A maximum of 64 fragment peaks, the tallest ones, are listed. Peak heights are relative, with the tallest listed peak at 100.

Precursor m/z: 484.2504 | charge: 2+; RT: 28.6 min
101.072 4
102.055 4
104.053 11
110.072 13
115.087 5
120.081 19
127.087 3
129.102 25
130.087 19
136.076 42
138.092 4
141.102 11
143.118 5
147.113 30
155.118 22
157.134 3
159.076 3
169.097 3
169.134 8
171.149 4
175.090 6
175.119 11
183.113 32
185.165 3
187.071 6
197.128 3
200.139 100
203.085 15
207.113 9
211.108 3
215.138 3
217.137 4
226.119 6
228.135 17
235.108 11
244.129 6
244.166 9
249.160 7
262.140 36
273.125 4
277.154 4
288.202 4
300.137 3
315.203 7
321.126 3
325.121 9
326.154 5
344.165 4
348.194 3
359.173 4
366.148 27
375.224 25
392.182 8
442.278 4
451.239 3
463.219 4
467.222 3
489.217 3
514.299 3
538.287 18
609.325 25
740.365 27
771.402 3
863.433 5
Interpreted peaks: {"147.113": "y1", "262.140": "y2", "375.224": "y3", "538.287": "y4", "609.325": "y5", "740.365": "y6", "228.135": "b2", "359.173": "b3", "129.102": "y1-H2O", "130.087": "y1-NH3", "244.129": "y2-H2O", "211.108": "b2-NH3", "200.139": "a2", "175.090": "MA-CO internal", "203.085": "MA internal", "207.113": "AY-CO internal", "235.108": "AY internal", "249.160": "YL-CO internal", "277.154": "YL internal", "348.194": "AYL internal", "366.148": "MAY internal", "392.182": "YLD internal", "463.219": "AYLD internal", "104.053": "imm. M", "136.076": "imm. Y"}
Suggested sequence: NLMAYLDK
Probability correct: 99%
Runners-up: none in contention
Modifications: none
Chemical formula: C43H70N10O13S
Stretches of unproven order: N1-L2

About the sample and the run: Sample from Methylomonas sp. The peptides come from proteins digested with trypsin. For these measurements the instrument was Q Exactive Plus and fragmentation was done by HCD.